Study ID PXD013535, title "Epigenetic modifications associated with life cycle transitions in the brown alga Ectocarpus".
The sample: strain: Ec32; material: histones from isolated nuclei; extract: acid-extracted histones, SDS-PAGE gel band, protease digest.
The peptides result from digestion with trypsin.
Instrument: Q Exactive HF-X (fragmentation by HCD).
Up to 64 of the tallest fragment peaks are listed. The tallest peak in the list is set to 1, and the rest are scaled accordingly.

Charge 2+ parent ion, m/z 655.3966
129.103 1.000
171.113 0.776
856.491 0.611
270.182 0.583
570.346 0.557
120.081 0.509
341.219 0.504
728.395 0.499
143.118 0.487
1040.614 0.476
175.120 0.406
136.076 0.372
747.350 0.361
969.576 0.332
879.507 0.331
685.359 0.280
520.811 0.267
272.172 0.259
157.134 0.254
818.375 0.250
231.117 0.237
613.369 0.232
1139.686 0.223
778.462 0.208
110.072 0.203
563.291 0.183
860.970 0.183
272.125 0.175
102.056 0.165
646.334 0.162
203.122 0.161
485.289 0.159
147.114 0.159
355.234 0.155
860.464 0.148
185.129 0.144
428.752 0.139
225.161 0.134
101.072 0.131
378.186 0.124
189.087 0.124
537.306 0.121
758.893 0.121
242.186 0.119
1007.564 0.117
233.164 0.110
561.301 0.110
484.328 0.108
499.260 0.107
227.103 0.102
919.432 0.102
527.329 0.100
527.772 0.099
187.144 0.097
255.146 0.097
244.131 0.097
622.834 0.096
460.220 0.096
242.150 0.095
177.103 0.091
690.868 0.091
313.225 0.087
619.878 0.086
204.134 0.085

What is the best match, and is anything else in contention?
- AVVALKDEVLPR (99%)

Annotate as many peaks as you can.
102.056  imm. E
143.118  a2
157.134  int AL-CO
171.113  b2
175.120  y1
185.129  int AL
242.186  a3
244.131  int KD
255.146  y2-NH3
270.182  b3
272.172  y2
313.225  a4
341.219  b4
428.752  y7^2+
484.328  y4
485.289  y8^2+
520.811  y9^2+
570.346  y10^2+
613.369  y5
619.878  y11^2+
728.395  y6
856.491  y7
969.576  y8
1040.614  y9
1139.686  y10